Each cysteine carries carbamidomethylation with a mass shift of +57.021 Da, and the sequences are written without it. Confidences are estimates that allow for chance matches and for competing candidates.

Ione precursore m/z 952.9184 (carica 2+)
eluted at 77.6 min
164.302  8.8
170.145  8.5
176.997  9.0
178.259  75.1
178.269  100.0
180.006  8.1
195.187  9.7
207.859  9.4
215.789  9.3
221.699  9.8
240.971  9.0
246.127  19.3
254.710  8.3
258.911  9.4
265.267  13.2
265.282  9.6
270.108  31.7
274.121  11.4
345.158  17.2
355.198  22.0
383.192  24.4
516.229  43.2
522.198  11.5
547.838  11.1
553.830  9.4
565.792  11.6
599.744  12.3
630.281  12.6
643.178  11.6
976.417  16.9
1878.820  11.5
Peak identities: [(516.23, "y_5"), (274.12, "b_2"), (345.16, "b_3"), (246.13, "a_2"), (270.11, "int PDG"), (383.19, "int PDGI")]
Sequence: CIAVGESDGSIWNPDGID 90%
Error: -1.9 ppm
Intensity explained: 26%
Bonds covered: 3 of 17
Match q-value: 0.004
Protein: Glutamate dehydrogenase 1, mitochondrial (GLUD1, A0A8I5N529)
Residues: 327-344
Cleavage: one end was not made by the enzyme

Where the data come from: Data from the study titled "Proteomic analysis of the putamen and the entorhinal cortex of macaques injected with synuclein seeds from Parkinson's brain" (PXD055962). Conditions of this sample: organism: Papio (baboon). The proteins had been digested by trypsin. Acquired on Orbitrap Fusion Lumos with HCD.